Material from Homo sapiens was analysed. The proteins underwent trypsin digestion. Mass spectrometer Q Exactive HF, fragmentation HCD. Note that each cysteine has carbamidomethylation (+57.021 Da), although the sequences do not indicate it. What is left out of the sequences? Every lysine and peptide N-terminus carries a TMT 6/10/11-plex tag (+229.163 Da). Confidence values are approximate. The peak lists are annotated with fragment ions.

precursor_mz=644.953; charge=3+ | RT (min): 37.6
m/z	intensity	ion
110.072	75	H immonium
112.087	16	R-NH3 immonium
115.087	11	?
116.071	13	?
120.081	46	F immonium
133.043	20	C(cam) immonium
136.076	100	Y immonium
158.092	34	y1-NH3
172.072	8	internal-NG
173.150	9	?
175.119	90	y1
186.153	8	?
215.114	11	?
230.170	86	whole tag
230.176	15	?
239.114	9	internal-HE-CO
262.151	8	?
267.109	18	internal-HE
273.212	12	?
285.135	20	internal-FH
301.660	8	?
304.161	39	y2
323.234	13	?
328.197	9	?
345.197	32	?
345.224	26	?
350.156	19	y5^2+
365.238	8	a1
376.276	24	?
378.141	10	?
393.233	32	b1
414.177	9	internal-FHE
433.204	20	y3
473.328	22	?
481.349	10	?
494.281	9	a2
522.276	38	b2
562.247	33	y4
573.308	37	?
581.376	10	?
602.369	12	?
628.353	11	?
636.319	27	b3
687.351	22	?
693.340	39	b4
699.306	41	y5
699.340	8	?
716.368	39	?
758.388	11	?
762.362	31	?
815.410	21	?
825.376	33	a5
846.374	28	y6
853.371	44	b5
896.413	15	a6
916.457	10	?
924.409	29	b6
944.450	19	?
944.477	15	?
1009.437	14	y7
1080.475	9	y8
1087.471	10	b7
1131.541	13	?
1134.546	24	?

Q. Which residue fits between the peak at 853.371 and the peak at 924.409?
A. Taking the difference yields 71.038, in agreement with alanine (A), residue mass 71.037.

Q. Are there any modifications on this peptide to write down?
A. No, none.

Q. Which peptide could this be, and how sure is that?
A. YENGCAYFHEEER
Probability correct: 99%

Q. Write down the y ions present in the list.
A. y1, y2, y3, y4, y5, y6, y7 and y8.

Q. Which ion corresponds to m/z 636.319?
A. Assignment for m/z 636.319: b3, i.e. the first 3 residues (YEN), charge 1+.

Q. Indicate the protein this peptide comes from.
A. Pyridoxal-dependent decarboxylase domain-containing protein 1 (PDXDC1, Q6P996), residues 131 to 143 (shared; other genes: 1).

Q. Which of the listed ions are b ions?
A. b1, b2, b3, b4, b5, b6 and b7.